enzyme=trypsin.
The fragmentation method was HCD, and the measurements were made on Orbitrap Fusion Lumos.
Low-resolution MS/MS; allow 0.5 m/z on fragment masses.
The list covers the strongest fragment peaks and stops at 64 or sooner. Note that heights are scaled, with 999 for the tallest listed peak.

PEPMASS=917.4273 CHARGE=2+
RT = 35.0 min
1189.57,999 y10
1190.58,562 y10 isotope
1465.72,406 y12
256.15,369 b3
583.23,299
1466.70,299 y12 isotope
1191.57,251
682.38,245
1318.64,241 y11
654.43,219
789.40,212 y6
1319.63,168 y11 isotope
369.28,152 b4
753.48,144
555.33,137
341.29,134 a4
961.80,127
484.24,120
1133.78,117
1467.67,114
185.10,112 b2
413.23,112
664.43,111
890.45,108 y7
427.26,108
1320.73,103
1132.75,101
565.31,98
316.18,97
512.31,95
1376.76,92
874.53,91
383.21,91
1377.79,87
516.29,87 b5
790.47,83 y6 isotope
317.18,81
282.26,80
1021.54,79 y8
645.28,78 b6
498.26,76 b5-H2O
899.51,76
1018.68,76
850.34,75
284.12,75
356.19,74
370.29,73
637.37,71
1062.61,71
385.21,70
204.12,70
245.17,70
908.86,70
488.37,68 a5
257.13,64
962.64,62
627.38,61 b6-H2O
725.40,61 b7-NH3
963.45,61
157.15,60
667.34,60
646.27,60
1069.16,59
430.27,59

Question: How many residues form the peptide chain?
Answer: 16 residues in total.

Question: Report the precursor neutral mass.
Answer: Subtract 1.00728 from the m/z and multiply the result by 2: 1832.840 Da.

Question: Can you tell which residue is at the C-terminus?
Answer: R = arginine.

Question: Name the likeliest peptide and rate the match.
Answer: SPAIFEPAMTPEEQMR
P(correct): 0.99

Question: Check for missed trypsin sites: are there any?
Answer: None were missed.